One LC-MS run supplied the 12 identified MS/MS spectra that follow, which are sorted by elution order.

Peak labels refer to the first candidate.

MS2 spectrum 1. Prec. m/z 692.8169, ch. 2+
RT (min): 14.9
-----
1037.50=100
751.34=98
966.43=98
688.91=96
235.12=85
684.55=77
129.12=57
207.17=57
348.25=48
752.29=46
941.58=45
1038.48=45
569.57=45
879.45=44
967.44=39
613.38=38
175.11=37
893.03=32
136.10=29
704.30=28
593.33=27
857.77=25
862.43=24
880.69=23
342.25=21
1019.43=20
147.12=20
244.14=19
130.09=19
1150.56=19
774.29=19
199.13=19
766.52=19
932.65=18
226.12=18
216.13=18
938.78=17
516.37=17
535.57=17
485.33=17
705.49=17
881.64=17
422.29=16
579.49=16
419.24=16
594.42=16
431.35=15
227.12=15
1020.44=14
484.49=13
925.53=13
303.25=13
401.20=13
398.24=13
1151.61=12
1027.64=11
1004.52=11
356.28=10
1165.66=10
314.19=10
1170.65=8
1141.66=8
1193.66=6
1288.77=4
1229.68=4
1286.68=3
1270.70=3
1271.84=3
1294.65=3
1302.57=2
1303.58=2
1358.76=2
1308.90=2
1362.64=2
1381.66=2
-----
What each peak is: 175.11 = y_1, 207.17 = a_2, 235.12 = b_2, 348.25 = b_3, 401.20 = b_4-18, 419.24 = b_4, 422.29 = y_4, 431.35 = y_9-18^2, 593.33 = y_6, 751.34 = y_8, 752.29 = y_8 isotope, 862.43 = y_9-17, 879.45 = y_9, 966.43 = y_10, 967.44 = y_10 isotope, 1019.43 = y_11-18, 1037.50 = y_11, 1038.48 = y_11 isotope, 1150.56 = y_12, 1151.61 = y_12 isotope, 1193.66 = b_13-17
Call: SFIASQGTGNSCGR
Match confidence: almost certain, 99%
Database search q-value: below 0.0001
Protein: TRIO and F-actin-binding protein (Triobp, Q99KW3)

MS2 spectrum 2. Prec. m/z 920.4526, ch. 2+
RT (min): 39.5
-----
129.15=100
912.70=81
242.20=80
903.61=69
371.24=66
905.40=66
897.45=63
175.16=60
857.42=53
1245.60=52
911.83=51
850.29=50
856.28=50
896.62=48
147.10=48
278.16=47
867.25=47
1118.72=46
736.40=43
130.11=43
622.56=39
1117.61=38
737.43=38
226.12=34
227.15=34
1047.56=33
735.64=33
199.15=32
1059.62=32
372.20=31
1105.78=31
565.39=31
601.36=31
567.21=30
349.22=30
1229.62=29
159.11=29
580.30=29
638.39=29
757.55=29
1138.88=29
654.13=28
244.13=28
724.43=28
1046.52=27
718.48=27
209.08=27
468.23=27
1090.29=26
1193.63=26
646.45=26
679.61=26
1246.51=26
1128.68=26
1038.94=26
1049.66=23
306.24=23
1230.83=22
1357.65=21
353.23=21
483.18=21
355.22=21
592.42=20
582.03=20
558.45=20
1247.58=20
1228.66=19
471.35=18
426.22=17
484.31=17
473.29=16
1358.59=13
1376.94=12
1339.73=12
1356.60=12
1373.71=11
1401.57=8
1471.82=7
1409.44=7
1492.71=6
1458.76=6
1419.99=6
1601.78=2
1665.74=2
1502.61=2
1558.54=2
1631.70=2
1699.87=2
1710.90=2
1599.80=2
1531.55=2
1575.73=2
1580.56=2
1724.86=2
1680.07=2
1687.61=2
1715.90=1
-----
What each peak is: 129.15 = y_1-18, 147.10 = y_1, 242.20 = b_2, 278.16 = y_2, 349.22 = y_3, 353.23 = b_3-18, 371.24 = b_3, 484.31 = b_4, 565.39 = y_5, 638.39 = b_10^2, 735.64 = y_12^2, 857.42 = y_7, 911.83 = prec-18^2, 1128.68 = b_9-18, 1228.66 = y_10, 1356.60 = y_11, 1665.74 = a_14
Call: LQELQNKEYECLAMK
Match confidence: almost certain, 99%
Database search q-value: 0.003
Protein: Centromere-associated protein E (Cenpe, Q6RT24)

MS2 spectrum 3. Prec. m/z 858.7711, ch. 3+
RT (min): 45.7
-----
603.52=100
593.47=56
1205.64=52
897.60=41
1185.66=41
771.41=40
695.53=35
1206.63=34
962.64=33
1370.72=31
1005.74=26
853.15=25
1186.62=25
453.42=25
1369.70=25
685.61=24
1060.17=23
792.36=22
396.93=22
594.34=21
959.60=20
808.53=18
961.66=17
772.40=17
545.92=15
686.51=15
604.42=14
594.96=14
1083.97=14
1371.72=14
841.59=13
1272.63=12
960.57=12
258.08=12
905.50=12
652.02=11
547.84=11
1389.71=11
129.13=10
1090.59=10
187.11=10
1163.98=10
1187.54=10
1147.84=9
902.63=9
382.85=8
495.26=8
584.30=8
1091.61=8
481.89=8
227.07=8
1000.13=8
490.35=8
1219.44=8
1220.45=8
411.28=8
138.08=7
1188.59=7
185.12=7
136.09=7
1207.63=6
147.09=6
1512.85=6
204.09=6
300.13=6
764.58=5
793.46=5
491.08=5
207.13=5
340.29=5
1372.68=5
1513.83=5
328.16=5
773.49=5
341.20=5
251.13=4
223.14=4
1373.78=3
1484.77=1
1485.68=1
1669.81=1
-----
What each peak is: 129.13 = y_1-18, 147.09 = y_1, 207.13 = b_2-18, 340.29 = b_6^2, 396.93 = b_7^2, 453.42 = b_8^2, 481.89 = b_9^2, 495.26 = b_4, 545.92 = b_10^2, 593.47 = y_11^2, 603.52 = b_11^2, 652.02 = b_12^2, 685.61 = y_13^2, 695.53 = b_13^2, 771.41 = y_7, 772.40 = y_7 isotope, 792.36 = b_7, 793.46 = b_7 isotope, 808.53 = b_15^2, 841.59 = y_8-17, 853.15 = prec-18^3, 902.63 = b_17^2, 905.50 = b_8, 959.60 = y_9, 960.57 = y_9 isotope, 962.64 = b_9, 1090.59 = b_10, 1091.61 = b_10 isotope, 1185.66 = y_11, 1186.62 = y_11 isotope, 1205.64 = b_11, 1206.63 = b_11 isotope, 1219.44 = y_23^2, 1272.63 = y_12, 1369.70 = y_13, 1389.71 = b_13, 1484.77 = y_14, 1485.68 = y_14 isotope, 1669.81 = y_16
Call: HSRNPSLLGQDPSPETSPPICTLK
Match confidence: almost certain, 99%
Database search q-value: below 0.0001
Protein: DENN domain-containing protein 2B (Dennd2b, Q924W7)

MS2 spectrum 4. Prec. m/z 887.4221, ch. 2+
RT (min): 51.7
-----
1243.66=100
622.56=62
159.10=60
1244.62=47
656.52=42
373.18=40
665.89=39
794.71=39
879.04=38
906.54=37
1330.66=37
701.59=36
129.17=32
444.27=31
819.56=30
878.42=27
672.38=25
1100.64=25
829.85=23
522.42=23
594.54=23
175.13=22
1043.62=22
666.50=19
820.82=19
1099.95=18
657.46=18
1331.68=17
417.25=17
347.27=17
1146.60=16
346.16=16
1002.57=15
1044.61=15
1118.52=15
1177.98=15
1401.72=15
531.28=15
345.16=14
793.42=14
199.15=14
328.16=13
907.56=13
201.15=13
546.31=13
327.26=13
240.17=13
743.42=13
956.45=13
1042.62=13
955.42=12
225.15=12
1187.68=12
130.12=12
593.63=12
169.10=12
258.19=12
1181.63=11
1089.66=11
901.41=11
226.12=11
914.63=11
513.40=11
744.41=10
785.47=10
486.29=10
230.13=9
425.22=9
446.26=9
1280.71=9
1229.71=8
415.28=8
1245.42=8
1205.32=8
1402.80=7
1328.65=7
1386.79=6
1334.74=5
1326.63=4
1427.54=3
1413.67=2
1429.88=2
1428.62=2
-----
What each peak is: 169.10 = b_2-18, 175.13 = y_1, 258.19 = y_2-18, 345.16 = a_3, 347.27 = y_3, 373.18 = b_3, 444.27 = b_4, 446.26 = y_4, 522.42 = y_9^2, 531.28 = b_5, 622.56 = y_11^2, 656.52 = y_6, 657.46 = y_6 isotope, 665.89 = y_12^2, 701.59 = y_13^2, 794.71 = y_14^2, 819.56 = y_7, 829.85 = y_15^2, 878.42 = prec-18^2, 906.54 = y_8, 907.56 = y_8 isotope, 955.42 = b_9, 1043.62 = y_9, 1044.61 = y_9 isotope, 1118.52 = b_10, 1146.60 = y_10, 1243.66 = y_11, 1244.62 = y_11 isotope, 1328.65 = b_12, 1330.66 = y_12, 1331.68 = y_12 isotope, 1401.72 = y_13, 1402.80 = y_13 isotope, 1427.54 = b_13, 1428.62 = b_13 isotope
Call: DAWASPCHSYPLVATR
Match confidence: almost certain, 99%
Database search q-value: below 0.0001
Protein: Beta-2-syntrophin (Sntb2, Q61235)

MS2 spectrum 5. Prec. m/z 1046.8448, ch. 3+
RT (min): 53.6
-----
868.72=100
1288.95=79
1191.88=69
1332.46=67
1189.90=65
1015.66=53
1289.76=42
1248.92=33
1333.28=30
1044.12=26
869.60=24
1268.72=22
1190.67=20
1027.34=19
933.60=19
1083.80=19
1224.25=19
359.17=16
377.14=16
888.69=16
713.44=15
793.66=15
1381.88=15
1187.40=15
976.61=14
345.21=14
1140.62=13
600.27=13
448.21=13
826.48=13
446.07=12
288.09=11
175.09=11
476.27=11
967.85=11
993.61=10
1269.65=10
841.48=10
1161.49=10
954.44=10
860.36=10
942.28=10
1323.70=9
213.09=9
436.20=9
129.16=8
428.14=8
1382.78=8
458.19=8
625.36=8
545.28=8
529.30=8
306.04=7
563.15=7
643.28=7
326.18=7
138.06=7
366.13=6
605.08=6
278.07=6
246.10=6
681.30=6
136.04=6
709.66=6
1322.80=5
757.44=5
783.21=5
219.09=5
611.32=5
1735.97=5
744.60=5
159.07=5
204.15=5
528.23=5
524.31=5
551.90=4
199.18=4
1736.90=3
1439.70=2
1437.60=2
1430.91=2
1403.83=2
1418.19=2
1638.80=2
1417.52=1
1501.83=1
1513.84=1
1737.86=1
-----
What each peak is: 136.04 = Imm-Y, 175.09 = y_1, 219.09 = b_2, 278.07 = a_3, 288.09 = b_3-18, 306.04 = b_3, 359.17 = b_4-18, 377.14 = b_4, 436.20 = y_7^2, 448.21 = a_5, 458.19 = b_5-18, 476.27 = b_5, 545.28 = b_6-18, 563.15 = b_6, 605.08 = y_10^2, 757.44 = y_6, 793.66 = y_21^3, 868.72 = y_15^2, 888.69 = y_24^3, 976.61 = y_17^2, 1027.34 = y_18^2, 1083.80 = y_19^2, 1187.40 = b_12, 1189.90 = y_21^2, 1191.88 = b_23^2, 1288.95 = y_23^2, 1332.46 = y_24^2, 1381.88 = y_25^2, 1403.83 = b_14, 1638.80 = y_14, 1735.97 = y_15, 1736.90 = y_15 isotope
Call: MSSAVSPTPDITSEPPGYIYSSNFHAVKR
Match confidence: almost certain, 99%
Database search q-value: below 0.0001

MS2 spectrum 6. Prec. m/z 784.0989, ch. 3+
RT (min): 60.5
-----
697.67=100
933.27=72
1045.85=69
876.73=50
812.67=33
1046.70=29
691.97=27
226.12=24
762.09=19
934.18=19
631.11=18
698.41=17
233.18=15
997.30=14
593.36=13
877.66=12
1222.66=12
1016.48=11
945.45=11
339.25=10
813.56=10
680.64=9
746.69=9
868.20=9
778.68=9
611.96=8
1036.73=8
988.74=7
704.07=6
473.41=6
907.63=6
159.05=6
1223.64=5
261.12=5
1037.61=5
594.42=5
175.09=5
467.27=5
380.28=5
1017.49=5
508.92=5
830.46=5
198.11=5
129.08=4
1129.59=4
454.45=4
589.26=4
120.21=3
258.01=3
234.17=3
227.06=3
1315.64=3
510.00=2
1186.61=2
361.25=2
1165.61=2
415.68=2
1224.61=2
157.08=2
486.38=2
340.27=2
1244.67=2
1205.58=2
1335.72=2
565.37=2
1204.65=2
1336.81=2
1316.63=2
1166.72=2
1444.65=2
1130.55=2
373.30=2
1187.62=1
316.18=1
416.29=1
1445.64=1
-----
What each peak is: 120.21 = Imm-F, 157.08 = y_1-18, 175.09 = y_1, 233.18 = a_2, 261.12 = b_2, 416.29 = y_3, 486.38 = b_4, 593.36 = y_5-17, 631.11 = y_10^2, 680.64 = y_11^2, 697.67 = y_17^3, 746.69 = y_18^3, 762.09 = y_12^2, 812.67 = y_13^2, 876.73 = y_14^2, 933.27 = y_15^2, 997.30 = y_16^2, 1036.73 = y_17-18^2, 1045.85 = y_17^2
Call: LFPQLQTYVPYRPHPPQLR
Match confidence: almost certain, 99%
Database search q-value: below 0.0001
Protein: Pleckstrin homology domain-containing family A member 7 (Plekha7, Q3UIL6)

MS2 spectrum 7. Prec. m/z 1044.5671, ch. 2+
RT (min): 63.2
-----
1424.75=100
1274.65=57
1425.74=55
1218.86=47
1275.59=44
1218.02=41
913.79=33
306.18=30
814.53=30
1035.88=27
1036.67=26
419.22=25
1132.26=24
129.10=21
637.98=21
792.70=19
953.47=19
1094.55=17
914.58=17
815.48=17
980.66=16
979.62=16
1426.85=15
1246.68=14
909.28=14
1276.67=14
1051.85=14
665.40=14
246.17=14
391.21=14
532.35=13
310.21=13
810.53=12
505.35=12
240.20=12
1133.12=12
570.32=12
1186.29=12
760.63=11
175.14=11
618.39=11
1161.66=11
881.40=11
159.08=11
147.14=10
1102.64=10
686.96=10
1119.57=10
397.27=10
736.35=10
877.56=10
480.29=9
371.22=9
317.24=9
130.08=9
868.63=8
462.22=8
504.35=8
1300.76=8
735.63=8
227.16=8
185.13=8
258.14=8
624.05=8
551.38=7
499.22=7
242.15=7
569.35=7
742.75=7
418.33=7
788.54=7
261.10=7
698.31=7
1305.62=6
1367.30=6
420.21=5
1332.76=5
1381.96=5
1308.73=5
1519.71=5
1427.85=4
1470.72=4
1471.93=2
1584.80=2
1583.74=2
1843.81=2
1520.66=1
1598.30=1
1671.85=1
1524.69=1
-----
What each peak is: 129.10 = y_1-18, 147.14 = y_1, 246.17 = y_2, 317.24 = y_3, 418.33 = y_4, 505.35 = y_5, 618.39 = y_6, 637.98 = b_11^2, 788.54 = b_7, 792.70 = b_14^2, 814.53 = y_8, 815.48 = y_8 isotope, 913.79 = y_17^2, 1035.88 = prec-18^2, 1161.66 = b_10, 1246.68 = a_11, 1274.65 = b_11, 1275.59 = b_11 isotope, 1300.76 = y_12, 1470.72 = b_13, 1583.74 = b_14, 1584.80 = b_14 isotope
Call: NFGAQNREPFIPVLSTAVK
Match confidence: almost certain, 99%
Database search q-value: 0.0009
Protein: HEAT repeat-containing protein 1 (Heatr1, G3X9B1)

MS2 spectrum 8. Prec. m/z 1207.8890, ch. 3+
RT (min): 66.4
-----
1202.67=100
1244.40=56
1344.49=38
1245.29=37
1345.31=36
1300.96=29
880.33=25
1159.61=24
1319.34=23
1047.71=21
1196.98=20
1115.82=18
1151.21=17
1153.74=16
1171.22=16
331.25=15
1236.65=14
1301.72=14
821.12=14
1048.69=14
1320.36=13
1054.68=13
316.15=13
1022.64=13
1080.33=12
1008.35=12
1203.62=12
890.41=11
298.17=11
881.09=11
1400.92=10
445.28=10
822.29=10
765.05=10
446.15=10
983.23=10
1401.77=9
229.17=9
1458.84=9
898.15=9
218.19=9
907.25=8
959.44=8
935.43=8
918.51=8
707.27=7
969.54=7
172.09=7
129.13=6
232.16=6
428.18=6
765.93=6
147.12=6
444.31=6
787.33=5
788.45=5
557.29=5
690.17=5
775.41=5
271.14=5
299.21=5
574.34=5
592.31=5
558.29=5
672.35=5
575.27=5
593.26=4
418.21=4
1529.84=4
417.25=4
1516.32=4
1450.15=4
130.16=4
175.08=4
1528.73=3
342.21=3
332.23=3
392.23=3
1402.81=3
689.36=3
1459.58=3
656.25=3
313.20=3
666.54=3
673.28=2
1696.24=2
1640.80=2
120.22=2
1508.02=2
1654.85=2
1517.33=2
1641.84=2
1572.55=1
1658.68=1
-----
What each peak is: 120.22 = Imm-F, 129.13 = y_1-18, 147.12 = y_1, 172.09 = b_2, 218.19 = y_2, 229.17 = b_3, 298.17 = b_4-18, 313.20 = y_3-18, 316.15 = b_4, 331.25 = y_3, 444.31 = y_4, 445.28 = b_5-18 or y_8^2, 574.34 = b_6-18, 592.31 = b_6, 672.35 = y_6, 673.28 = y_6 isotope, 689.36 = b_7-18, 690.17 = b_7-17, 707.27 = b_7, 765.05 = y_14^2, 775.41 = y_7, 898.15 = y_16^2, 918.51 = b_9-17, 935.43 = b_9, 983.23 = b_19^2, 1047.71 = b_20^2, 1080.33 = y_19^2, 1115.82 = y_20^2, 1151.21 = y_32^3, 1153.74 = b_22^2, 1171.22 = y_21-18^2, 1244.40 = y_23^2, 1300.96 = y_24^2, 1344.49 = y_25^2, 1400.92 = y_26^2, 1528.73 = y_14, 1640.80 = y_15-17, 1641.84 = y_15-17 isotope
Call: NGGSFEDDLSLGAEANHLHEPDAQVENCNNILAK
Match confidence: almost certain, 99%
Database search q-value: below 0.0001
Protein: Protein ITPRID2 (Itprid2, Q922B9)

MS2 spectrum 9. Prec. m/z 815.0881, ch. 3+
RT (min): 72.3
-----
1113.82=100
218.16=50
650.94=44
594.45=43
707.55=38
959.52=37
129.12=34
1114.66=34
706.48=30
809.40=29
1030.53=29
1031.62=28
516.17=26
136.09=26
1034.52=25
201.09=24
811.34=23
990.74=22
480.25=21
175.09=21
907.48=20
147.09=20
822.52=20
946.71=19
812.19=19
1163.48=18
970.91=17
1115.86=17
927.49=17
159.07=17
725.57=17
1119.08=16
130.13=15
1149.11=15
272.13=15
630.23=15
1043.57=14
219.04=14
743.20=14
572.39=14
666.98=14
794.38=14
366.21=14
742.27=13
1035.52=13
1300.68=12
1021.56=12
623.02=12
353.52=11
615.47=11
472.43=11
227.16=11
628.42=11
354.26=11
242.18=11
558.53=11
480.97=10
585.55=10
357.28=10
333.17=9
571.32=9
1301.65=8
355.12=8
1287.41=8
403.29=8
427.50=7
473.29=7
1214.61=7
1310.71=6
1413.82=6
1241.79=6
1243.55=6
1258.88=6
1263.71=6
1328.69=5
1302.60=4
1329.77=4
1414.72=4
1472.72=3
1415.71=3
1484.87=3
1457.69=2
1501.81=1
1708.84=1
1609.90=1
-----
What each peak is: 129.12 = y_1-18, 147.09 = y_1, 201.09 = y_2-17, 218.16 = y_2, 227.16 = b_2-17, 333.17 = y_3, 354.26 = b_3-18, 572.39 = y_10^2, 594.45 = b_10^2, 630.23 = b_5, 650.94 = b_11^2, 666.98 = b_17^3, 707.55 = b_12^2, 809.40 = prec-18^3, 811.34 = b_14^2, 822.52 = y_7, 907.48 = y_16^2, 959.52 = y_8, 990.74 = b_17-18^2, 1030.53 = y_9, 1113.82 = b_19^2, 1149.11 = b_20^2, 1300.68 = b_11, 1301.65 = b_11 isotope, 1310.71 = y_12-17, 1413.82 = b_12, 1414.72 = b_12 isotope, 1484.87 = b_13
Call: SRKEEEDLEALIAHFQTLDAK
Match confidence: almost certain, 99%
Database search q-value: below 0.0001
Protein: Kelch domain-containing protein 4 (Klhdc4, Q921I2)

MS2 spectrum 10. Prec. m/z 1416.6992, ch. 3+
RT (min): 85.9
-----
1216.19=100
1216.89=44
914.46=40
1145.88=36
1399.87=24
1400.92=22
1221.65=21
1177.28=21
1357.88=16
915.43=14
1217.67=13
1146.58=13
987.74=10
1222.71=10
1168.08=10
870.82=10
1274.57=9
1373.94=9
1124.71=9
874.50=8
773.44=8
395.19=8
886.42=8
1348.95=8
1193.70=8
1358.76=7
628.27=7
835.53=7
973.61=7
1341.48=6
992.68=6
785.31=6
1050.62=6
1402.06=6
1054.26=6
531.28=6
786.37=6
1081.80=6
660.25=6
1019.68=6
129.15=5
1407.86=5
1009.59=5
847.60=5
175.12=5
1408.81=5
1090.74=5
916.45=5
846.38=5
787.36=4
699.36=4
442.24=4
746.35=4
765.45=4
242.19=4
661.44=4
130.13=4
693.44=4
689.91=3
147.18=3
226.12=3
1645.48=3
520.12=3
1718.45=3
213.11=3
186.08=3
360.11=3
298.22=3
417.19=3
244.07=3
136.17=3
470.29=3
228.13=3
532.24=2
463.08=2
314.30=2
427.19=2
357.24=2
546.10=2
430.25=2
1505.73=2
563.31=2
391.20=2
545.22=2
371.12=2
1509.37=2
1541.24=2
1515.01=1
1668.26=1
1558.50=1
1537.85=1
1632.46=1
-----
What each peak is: 129.15 = a_1, 136.17 = Imm-Y, 175.12 = y_1, 242.19 = a_2, 417.19 = y_3, 442.24 = b_4, 531.28 = y_4, 532.24 = y_4 isotope, 628.27 = b_6, 660.25 = y_5, 699.36 = b_7, 773.44 = y_6, 874.50 = y_7, 914.46 = b_9, 915.43 = b_9 isotope, 987.74 = y_8, 1193.70 = a_12, 1221.65 = b_12, 1222.71 = b_12 isotope, 1274.57 = y_11, 1357.88 = y_25^2, 1373.94 = y_12
Call: RLGDGEASQPPLPESPPQSQLNGGDALYVTADLTLENNQR
Match confidence: highly likely, 90%
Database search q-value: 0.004
Protein: Pleckstrin homology domain-containing family G member 3 (Plekhg3, Q4VAC9)

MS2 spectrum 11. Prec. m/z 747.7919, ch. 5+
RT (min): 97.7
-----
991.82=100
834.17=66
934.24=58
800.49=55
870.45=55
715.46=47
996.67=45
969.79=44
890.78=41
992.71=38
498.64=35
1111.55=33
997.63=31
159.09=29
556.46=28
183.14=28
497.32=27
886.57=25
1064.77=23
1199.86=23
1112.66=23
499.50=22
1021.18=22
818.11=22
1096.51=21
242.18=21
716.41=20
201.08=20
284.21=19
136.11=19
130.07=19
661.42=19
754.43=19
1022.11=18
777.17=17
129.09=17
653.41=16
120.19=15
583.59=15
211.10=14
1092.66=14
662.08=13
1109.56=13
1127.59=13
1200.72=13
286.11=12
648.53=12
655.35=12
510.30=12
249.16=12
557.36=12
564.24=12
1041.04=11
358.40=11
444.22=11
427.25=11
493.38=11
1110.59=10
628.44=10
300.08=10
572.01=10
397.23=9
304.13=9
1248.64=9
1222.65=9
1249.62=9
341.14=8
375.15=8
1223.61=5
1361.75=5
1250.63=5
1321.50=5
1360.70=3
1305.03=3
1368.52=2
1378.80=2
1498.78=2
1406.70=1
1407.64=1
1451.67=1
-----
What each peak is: 159.09 = Imm-W, 242.18 = b_2, 358.40 = y_6^2, 556.46 = y_9^2, 564.24 = b_9^2, 715.46 = y_6, 716.41 = y_6 isotope, 800.49 = y_20^3, 818.11 = y_13^2, 870.45 = y_22^3, 886.57 = y_14^2, 934.24 = y_15-18^2, 991.82 = y_16^2, 996.67 = y_8-18, 997.63 = y_8-18 isotope, 1109.56 = b_9-18, 1111.55 = y_9, 1112.66 = y_9 isotope, 1127.59 = b_9, 1199.86 = y_20^2, 1248.64 = y_10, 1249.62 = y_10 isotope, 1305.03 = y_22^2
Call: LQKEVDNWNPLTDTVPIHSWIHPWLPLMQAR
Match confidence: almost certain, 98%
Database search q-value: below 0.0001
Protein: Tuftelin-interacting protein 11 (Tfip11, Q9ERA6)

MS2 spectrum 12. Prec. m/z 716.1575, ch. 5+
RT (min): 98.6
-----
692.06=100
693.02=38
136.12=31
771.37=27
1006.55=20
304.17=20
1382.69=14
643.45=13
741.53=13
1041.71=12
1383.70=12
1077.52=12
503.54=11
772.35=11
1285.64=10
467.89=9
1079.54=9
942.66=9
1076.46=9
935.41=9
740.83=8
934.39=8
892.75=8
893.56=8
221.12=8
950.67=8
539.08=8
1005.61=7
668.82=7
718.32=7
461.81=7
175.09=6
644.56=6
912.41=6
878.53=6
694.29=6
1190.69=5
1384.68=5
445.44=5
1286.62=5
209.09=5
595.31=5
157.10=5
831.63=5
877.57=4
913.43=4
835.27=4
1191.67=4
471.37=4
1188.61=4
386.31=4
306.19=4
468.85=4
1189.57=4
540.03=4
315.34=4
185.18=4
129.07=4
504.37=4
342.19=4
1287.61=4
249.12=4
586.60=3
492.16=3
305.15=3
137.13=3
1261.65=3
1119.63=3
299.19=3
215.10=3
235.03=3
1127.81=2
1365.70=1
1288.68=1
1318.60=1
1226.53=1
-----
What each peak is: 136.12 = Imm-Y, 157.10 = y_1-18, 175.09 = y_1, 209.09 = b_2, 304.17 = y_2, 386.31 = b_7^2, 467.89 = b_8^2, 492.16 = b_5-18, 503.54 = b_9^2, 643.45 = y_10^2, 692.06 = y_11^2, 694.29 = y_5, 771.37 = b_7, 772.35 = b_7 isotope, 892.75 = b_17^2, 912.41 = y_7, 913.43 = y_7 isotope, 934.39 = b_8, 1041.71 = b_20^2, 1076.46 = b_10, 1188.61 = y_9, 1285.64 = y_10, 1318.60 = b_12, 1382.69 = y_11, 1383.70 = y_11 isotope
Call: AHVDSFNYAALEGLSHAVQAIPPFEFAFKDER
Match confidence: almost certain, 99%
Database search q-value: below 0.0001
Protein: DNA-directed RNA polymerase I subunit RPA2 (Polr1b, P70700)

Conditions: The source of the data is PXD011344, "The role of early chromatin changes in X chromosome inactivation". Organism: Mus musculus. Sample details: strain: TX1072 female embryonic stem cell line or derived clone; material: embryonic stem cell nuclear extract; extract: anti-FLAG immunoprecipitation, on-bead digest. Proteins were subjected to digestion with trypsin. Recorded with HCD fragmentation (instrument: Orbitrap Fusion). Low-resolution MS/MS; allow 0.5 m/z on fragment masses.